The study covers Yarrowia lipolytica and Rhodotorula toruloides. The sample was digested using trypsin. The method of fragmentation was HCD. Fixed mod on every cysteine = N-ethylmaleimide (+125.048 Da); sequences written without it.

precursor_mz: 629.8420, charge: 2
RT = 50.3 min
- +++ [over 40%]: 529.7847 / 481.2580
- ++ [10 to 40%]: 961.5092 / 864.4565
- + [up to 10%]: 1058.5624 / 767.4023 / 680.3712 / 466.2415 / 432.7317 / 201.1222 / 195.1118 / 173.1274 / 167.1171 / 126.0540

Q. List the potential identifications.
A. SLPPPSTLAGYR
Confidence in the match: 99%

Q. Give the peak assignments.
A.
y10^2+ 529.7847
y9^2+ 481.2580
y8 864.4565
y9 961.5092
y10 1058.5624
y8^2+ 432.7317
a2 173.1274
PP internal 195.1118
b2 201.1222
y7 767.4023
PP-28 internal 167.1171
y4 466.2415

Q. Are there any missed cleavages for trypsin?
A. No site was missed.

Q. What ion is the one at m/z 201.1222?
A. The peak at m/z 201.1222 comes from b2, that is, the first 2 residues (SL), charge 1+.

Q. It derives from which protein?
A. Ubiquitin-activating enzyme E1 1 (Rt10032_c19g6147, A0A511KP31, Rhodotorula toruloides), residues 798 to 809; the same sequence is also encoded elsewhere (other genes: 2).